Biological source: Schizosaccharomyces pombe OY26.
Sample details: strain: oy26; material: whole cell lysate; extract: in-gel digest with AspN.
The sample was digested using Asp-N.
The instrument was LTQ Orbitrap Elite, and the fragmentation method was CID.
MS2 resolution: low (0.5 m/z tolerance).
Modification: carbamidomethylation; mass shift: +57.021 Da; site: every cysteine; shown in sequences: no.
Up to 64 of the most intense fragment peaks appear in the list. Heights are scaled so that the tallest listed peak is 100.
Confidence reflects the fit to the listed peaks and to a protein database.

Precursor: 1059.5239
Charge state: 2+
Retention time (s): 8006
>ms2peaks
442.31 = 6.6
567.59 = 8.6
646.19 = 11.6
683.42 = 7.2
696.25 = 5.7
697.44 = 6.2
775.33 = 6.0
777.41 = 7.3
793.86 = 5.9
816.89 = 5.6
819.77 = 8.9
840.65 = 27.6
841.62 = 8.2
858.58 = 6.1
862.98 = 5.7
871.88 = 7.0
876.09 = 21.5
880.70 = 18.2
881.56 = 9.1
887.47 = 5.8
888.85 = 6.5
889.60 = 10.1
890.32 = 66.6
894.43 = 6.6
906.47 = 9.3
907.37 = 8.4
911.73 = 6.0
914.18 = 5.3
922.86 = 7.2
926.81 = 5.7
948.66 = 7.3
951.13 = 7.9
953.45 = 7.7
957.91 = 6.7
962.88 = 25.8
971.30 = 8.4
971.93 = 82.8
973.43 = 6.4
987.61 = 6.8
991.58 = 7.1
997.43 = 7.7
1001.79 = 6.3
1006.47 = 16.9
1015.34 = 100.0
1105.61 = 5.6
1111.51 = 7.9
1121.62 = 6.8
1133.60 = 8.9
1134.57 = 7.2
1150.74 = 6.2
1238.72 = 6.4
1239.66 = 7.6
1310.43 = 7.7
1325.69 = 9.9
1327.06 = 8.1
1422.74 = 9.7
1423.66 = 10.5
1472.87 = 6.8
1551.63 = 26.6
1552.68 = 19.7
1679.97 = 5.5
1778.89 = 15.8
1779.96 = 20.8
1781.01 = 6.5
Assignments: 1015.34 b19++ | 971.93 b18++ | 890.32 b17++ | 840.65 b16++ | 1551.63 b15 | 1779.96 b17 iso1 | 1552.68 b15 iso1 | 880.70 y8 | 1778.89 b17 | 646.19 b7 | 1423.66 b14 iso1 | 1325.69 y12 | 1422.74 b14 | 881.56 y8 iso1 | 567.59 y5 | 997.43 b10 | 991.58 y9-NH3 | 1121.62 y10 | 1472.87 y13 | 1238.72 b12 | 858.58 y16++ | 775.33 b8-H2O | 696.25 y6 | 1679.97 b16
Rank 1: DAESSGVFGFLQALEKVYSA
Confidence in the match: 99%
Mods: none
Elemental formula: C96H144N22O32
Mass error: +0.7 ppm
Intensity explained: 60%
Bond coverage: 11 of 19
Protein match: Putative alpha,alpha-trehalose-phosphate synthase [UDP-forming] 106 kDa subunit (SPAC2E11.16c, O14081)
Taxon: Schizosaccharomyces pombe
Measured neutral mass: 2117.033 Da